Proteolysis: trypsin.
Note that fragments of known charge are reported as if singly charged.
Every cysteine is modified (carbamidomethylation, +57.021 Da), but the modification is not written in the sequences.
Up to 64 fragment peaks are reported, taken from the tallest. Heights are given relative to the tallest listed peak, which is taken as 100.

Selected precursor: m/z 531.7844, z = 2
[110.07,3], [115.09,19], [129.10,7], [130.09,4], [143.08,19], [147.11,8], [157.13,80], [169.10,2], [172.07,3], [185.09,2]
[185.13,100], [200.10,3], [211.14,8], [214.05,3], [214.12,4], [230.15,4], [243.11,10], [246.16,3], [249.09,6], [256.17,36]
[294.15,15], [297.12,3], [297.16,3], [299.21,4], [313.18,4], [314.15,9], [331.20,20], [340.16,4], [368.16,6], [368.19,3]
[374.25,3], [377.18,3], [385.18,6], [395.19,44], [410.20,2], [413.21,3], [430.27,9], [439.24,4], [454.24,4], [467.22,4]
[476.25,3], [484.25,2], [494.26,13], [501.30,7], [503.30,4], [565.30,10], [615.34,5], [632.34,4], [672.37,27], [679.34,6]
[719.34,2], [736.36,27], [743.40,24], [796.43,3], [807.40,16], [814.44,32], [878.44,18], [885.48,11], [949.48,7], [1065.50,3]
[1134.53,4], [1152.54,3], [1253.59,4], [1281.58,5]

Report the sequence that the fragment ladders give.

Precursor record: m/z 531.7844 | charge 2+ | neutral mass 1061.554 Da.

With water plus a proton (19.018) as the starting point, the y ladder from the C-terminus reads:
y1 147.11: +128.09 = K
y2 294.15: +147.04 = M(+15.99)
y3 395.19: +101.04 = T
y4 494.26: +99.07 = V
y5 565.30: +71.04 = A
y6 679.34: +114.04 = N
y7 736.36: +57.02 = G
y8 807.40: +71.04 = A
y9 878.44: +71.04 = A
y10 949.48: +71.04 = A
From the last y ion to the whole peptide (MH+): 113.08 = L/I

Start at 1.007 (a proton) and follow the b series from the N-terminus:
b2 185.13: +184.12 = a mass that would fit A + L/I
b3 256.17: +71.04 = A

Peptide match LAAAGNAVTM(ox)K; calc. mass 1061.554 Da. The masses do not tell L from I, so that choice is not read from the ladders.

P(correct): 99%
Fragment ions: int(AA-CO) 115.09, y1-H2O 129.10, y1-NH3 130.09, int(AA) 143.08, y1 147.11, a2 157.13, int(GN) 172.07, b2 185.13, int(AAG) 200.10, int(AAA) 214.12, y2-CH4SO 230.15, int(AGN) 243.11, int(TM(ox)) 249.09, b3 256.17, y2 294.15, int(AAGN) 314.15, y3-CH4SO 331.20, y3-H2O 377.18, y3 395.19, y4-CH4SO 430.27, y4-H2O 476.25, y4 494.26, y5-CH4SO 501.30, y5 565.30, y6-CH4SO 615.34, y7-CH4SO 672.37, y6 679.34, y7-NH3 719.34, y7 736.36, y8-CH4SO 743.40, y8 807.40, y9-CH4SO 814.44, y9 878.44, y10-CH4SO 885.48, y10 949.48